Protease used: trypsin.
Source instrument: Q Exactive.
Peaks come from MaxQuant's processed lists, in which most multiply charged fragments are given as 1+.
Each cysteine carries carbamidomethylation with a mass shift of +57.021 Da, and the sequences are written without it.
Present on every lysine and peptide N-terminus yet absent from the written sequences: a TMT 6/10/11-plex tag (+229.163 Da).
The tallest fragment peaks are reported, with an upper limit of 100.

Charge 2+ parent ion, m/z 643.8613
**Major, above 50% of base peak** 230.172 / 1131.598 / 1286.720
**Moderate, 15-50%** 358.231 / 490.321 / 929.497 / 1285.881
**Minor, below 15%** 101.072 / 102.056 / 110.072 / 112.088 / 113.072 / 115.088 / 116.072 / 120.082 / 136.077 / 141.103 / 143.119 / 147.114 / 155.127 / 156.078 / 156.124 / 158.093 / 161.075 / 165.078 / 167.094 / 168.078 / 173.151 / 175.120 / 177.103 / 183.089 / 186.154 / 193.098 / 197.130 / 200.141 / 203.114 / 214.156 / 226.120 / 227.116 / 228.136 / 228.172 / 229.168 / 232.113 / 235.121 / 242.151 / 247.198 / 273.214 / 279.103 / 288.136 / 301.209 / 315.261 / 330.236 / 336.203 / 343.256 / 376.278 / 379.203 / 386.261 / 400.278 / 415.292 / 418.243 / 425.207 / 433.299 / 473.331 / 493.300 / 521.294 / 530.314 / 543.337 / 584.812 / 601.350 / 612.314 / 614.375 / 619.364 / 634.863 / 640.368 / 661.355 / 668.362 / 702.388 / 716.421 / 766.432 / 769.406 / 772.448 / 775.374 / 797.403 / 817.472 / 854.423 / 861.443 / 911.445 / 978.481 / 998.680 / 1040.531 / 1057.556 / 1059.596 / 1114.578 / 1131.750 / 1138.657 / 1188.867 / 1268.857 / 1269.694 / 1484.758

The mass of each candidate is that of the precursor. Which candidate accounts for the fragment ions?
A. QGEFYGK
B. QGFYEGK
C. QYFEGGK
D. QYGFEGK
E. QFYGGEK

C.

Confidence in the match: 99%
Peaks accounted for: 376.278 y1, 433.299 y2, 490.321 y3, 619.364 y4, 766.432 y5, 929.497 y6, 358.231 b1, 521.294 b2, 668.362 b3, 797.403 b4, 854.423 b5, 911.445 b6, 601.350 y4-H2O, 330.236 a1, 493.300 a2, 640.368 a3, 769.406 a4, 634.863 p-H2O++, 1286.720 p, 101.072 Q immonium, 102.056 E immonium, 120.082 F immonium, 136.077 Y immonium, 230.172 intact tag